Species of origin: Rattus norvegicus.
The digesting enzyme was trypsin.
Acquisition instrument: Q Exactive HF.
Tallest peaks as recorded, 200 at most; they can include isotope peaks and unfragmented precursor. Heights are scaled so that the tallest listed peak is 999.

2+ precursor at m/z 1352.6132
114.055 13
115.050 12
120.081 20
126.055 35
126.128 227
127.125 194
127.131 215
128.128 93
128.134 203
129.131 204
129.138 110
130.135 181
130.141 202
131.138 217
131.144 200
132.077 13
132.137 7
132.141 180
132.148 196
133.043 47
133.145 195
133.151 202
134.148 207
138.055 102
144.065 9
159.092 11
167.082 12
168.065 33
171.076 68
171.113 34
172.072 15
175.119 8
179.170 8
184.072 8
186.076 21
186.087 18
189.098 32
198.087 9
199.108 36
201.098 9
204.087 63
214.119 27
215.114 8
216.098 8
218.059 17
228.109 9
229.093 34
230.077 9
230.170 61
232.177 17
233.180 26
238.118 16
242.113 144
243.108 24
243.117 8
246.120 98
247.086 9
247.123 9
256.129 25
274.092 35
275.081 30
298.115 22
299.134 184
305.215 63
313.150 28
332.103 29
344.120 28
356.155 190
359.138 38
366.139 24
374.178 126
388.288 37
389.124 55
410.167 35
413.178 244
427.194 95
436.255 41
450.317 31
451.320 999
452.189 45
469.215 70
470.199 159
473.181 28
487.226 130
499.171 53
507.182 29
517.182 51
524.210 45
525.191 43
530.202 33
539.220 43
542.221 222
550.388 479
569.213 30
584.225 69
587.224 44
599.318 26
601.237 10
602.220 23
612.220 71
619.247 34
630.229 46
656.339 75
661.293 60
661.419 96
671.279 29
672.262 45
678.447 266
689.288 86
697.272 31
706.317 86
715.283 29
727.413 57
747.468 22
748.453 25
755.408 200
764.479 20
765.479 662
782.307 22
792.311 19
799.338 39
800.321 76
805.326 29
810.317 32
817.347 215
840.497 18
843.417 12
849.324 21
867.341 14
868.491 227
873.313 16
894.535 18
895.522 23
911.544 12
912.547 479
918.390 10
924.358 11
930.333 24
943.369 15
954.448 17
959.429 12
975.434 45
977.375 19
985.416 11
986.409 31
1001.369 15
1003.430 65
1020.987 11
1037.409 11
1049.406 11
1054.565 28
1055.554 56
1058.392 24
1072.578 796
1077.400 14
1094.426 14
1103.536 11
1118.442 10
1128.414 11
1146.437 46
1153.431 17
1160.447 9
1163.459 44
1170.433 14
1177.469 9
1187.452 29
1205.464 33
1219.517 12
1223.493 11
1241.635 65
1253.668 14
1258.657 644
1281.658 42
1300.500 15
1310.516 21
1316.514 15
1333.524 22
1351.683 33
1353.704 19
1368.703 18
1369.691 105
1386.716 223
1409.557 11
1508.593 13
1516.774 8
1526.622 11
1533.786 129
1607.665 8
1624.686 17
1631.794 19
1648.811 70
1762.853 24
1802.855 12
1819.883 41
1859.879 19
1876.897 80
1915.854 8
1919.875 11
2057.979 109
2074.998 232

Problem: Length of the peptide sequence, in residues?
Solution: 23 residues.

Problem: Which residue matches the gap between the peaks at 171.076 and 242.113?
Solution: The distance between the peaks is 71.037, which fits the residue mass of alanine (A), 71.037.

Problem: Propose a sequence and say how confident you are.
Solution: [Acetyl]-AGAGGGGC[Carbamidomethyl]PTGGNDFQWC[Carbamidomethyl]FSQVK[TMTpro]
Conf.: secure, 99%

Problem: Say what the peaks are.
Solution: 114.055 b1, 115.050 internal-GG, 120.081 imm F, 126.128 reporter, 127.125 reporter, 127.131 reporter, 128.128 reporter, 128.134 reporter, 129.131 reporter, 129.138 reporter, 130.135 reporter, 130.141 reporter, 131.138 reporter, 131.144 reporter, 132.137 reporter, 132.141 reporter, 132.148 reporter, 133.043 imm C(cam), 133.145 reporter, 133.151 reporter, 134.148 reporter, 159.092 imm W, 171.076 b2, 171.113 internal-PT-CO, 172.072 internal-GN, 186.087 internal-GAG, 198.087 internal-SQ-H2O, 199.108 internal-PT, 214.119 a3, 216.098 internal-SQ, 218.059 internal-GC[Carbamidomethyl], 229.093 internal-GGN, 230.077 internal-ND, 238.118 internal-PTG-H2O, 242.113 b3, 243.108 internal-GAGG, 243.117 b3+i, 256.129 internal-PTG, 275.081 internal-GGC[Carbamidomethyl], 299.134 b4, 305.215 whole tag, 313.150 internal-PTGG, 332.103 internal-GGGC[Carbamidomethyl], 344.120 internal-GGND, 356.155 b5, 359.138 internal-C[Carbamidomethyl]PT, 413.178 b6, 427.194 internal-PTGGN, 451.320 y1, 452.189 b7-H2O, 470.199 b7, 542.221 internal-PTGGND, 550.388 y2, 612.220 b8-H2O, 630.229 b8, 661.419 y3-NH3, 678.447 y3, 747.468 y4-H2O, 748.453 y4-NH3, 765.479 y4, 810.317 b10-H2O, 867.341 b11-H2O, 894.535 y5-H2O, 895.522 y5-NH3, 912.547 y5, 924.358 b12-H2O, 1054.565 y6-H2O, 1055.554 y6-NH3, 1072.578 y6, 1153.431 b14-H2O, 1241.635 y7-NH3, 1258.657 y7, 1300.500 b15-H2O, 1368.703 y8-H2O, 1369.691 y8-NH3, 1386.716 y8, 1533.786 y9, 1631.794 y10-NH3, 1648.811 y10, 1762.853 y11, 1802.855 y12-NH3, 1819.883 y12, 1859.879 y13-NH3, 1876.897 y13, 2057.979 y15-NH3, 2074.998 y15

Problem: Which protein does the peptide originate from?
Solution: Serine/threonine-protein phosphatase 2A 55 kDa regulatory subunit B delta isoform (Ppp2r2d, P56932), residues 2 to 24.